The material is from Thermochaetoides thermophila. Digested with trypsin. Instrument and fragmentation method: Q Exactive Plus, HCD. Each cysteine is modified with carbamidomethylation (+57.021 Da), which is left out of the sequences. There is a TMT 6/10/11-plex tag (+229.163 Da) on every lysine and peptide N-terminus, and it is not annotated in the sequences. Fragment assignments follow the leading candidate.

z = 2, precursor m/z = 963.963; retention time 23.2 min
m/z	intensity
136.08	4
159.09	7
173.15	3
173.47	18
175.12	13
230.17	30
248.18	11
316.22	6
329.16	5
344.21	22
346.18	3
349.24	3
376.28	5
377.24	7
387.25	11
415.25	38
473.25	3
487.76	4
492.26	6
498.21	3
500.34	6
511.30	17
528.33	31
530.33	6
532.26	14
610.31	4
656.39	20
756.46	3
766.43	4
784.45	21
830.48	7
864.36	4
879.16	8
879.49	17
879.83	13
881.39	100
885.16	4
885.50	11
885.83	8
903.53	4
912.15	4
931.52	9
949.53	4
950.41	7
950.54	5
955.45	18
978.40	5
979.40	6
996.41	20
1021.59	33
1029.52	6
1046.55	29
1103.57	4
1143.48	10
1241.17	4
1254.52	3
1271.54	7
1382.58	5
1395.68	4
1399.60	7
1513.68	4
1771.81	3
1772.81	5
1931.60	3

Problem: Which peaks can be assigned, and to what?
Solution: 175.12 -> y1 +R; 346.18 -> y3 +NG; 532.26 -> y4 +W; 881.39 -> y7 +GYE; 996.41 -> y8 +N[+0.9840]; 1143.48 -> y9 +F; 1271.54 -> y10 +Q; 1399.60 -> y11 +Q; 344.21 -> b1 +N; 415.25 -> b2 +A; 528.33 -> b3 +I; 656.39 -> b4 +Q; 784.45 -> b5 +Q; 931.52 -> b6 +F; 1046.55 -> b7 +N[+0.9840]; 1103.57 -> b8 +G; 1395.68 -> b10 +YE; 329.16 -> y3-NH3; 864.36 -> y7-NH3; 978.40 -> y8-H2O; 1254.52 -> y10-NH3; 1382.58 -> y11-NH3; 1029.52 -> b7-NH3; 316.22 -> a1; 387.25 -> a2; 500.34 -> a3; 756.46 -> a5; 903.53 -> a6; 955.45 -> precursor-NH3^2; 136.08 -> imm. Y; 159.09 -> imm. W; 230.17 -> whole tag

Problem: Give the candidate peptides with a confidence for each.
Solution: NAIQQFN[+0.9840]GYEWNGR (confidence 99%)

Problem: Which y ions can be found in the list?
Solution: y1, y3, y4, y7, y8, y9, y10 and y11.